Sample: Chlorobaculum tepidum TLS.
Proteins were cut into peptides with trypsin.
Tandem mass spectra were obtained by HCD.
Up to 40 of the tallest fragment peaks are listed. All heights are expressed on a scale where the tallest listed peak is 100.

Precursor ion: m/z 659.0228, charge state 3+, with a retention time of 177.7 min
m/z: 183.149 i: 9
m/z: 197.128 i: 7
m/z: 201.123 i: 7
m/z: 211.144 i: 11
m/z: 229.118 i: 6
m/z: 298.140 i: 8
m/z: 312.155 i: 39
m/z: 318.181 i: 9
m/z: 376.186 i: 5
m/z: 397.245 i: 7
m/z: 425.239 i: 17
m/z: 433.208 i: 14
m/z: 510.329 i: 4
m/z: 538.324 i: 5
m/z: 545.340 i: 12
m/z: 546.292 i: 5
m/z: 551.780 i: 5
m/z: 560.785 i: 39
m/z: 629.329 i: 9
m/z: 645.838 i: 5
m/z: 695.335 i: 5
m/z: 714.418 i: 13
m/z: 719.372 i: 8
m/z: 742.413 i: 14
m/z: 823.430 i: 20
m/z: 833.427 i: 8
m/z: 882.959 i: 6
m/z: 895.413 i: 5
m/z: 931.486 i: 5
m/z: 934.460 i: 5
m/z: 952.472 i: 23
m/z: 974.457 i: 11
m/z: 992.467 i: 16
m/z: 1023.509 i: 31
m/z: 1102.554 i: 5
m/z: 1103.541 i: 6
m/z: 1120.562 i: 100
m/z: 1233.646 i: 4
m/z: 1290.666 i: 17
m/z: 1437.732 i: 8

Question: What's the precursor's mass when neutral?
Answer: 1974.047 Da; that is (m/z − 1.00728) times 3.

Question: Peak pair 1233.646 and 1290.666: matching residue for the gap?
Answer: gap=57.020; residue=glycine (G); residue mass=57.021

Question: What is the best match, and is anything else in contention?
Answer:
#1 IPVDLFGLPAEYDRLEK: 0.99

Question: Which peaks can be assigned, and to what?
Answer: y4 = 545.340 | y6 = 823.430 | y7 = 952.472 | y8 = 1023.509 | y9 = 1120.562 | y9^2 = 560.785 | y10 = 1233.646 | y11 = 1290.666 | y11^2 = 645.838 | y12 = 1437.732 | y12^2 = 719.372 | y14^2 = 833.427 | y15^2 = 882.959 | y16^2 = 931.486 | b2 = 211.144 | b4 = 425.239 | b5 = 538.324 | b7 = 742.413 | y7-18 = 934.460 | y9-18 = 1102.554 | y9-17 = 1103.541 | y9-18^2 = 551.780 | a2 = 183.149 | a4 = 397.245 | a5 = 510.329 | a7 = 714.418 | PV internal = 197.128 | DL-28 internal = 201.123 | DL internal = 229.118 | PAE internal = 298.140 | PVD internal = 312.155 | LFG internal = 318.181 | DLF internal = 376.186 | DLFG internal = 433.208 | PVDLFG internal = 629.329

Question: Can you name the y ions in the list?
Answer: y4, y6, y7, y8, y9, y10, y11, y12, y14, y15 and y16.

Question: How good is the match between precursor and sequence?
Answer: The calculated m/z is 659.0227, so the error is +0.2 ppm.

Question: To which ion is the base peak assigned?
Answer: m/z 1120.562, ion y9, the last 9 residues (PAEYDRLEK), charge 1+.